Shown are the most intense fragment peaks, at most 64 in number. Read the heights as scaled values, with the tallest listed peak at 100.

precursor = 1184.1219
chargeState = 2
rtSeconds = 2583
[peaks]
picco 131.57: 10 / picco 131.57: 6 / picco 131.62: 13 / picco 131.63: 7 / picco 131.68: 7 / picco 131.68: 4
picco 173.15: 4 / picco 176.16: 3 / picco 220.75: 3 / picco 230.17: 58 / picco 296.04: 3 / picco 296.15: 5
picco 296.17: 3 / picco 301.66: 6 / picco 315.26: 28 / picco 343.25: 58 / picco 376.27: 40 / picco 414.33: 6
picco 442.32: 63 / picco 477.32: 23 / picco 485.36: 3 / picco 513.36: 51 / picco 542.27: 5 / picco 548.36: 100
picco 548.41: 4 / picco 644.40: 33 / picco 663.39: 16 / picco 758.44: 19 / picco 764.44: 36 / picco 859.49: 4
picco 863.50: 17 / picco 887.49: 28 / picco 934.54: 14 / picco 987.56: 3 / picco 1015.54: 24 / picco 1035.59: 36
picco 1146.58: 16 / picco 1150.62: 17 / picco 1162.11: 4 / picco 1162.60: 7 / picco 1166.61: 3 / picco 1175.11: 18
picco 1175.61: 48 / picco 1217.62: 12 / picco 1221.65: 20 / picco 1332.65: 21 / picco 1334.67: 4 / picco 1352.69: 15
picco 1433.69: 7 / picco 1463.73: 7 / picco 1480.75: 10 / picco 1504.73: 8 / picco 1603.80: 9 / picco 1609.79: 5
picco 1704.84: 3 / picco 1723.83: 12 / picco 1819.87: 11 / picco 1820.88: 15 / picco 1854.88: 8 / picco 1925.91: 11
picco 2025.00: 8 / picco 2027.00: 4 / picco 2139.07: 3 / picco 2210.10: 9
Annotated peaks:
y1 +K[+229.1629]: 376.27
y2 +T: 477.32
y3 +A: 548.36
y4 +D: 663.39
y5 +T: 764.44
y6 +V: 863.50
y7 +A: 934.54
y8 +T: 1035.59
y9 +D: 1150.62
y10 +A: 1221.65
y11 +M: 1352.69
y12 +Q: 1480.75
y13 +E: 1609.79
y14 +N: 1723.83
y15 +M: 1854.88
y16 +A: 1925.91
y17 +V: 2025.00
b1 +[+229.1629]-I: 343.25
b2 +V: 442.32
b3 +A: 513.36
b4 +M: 644.40
b5 +N: 758.44
b6 +E: 887.49
b7 +Q: 1015.54
b8 +M: 1146.58
b9 +A: 1217.62
b10 +D: 1332.65
b11 +T: 1433.69
b12 +A: 1504.73
b13 +V: 1603.80
b14 +T: 1704.84
b15 +D: 1819.87
y12-NH3: 1463.73
a1: 315.26
a2: 414.33
a3: 485.36
a6: 859.49
parent-H2O²⁺: 1175.11
parent-NH3²⁺: 1175.61
tag ion: 230.17
b15+i: 1820.88
Rank 1: [+229.1629]-IVAMNEQMADTAVTDATK[+229.1629]
How sure: 99%
Runners-up: none
Modifications: a TMT 6/10/11-plex tag on the N-terminus and a TMT 6/10/11-plex tag on K18 | Calculated monoisotopic mass: 2366.2227 Da | Precursor error: +2.8 ppm | Intensity explained: 89%

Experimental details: The sample derives from Oceanidesulfovibrio marinus. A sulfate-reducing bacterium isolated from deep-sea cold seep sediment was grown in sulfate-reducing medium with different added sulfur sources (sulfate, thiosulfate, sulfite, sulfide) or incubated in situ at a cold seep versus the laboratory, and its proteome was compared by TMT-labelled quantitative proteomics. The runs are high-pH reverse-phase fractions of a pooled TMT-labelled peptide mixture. For digestion, trypsin was used. The fragmentation method was HCD, and the measurements were made on Q Exactive Plus.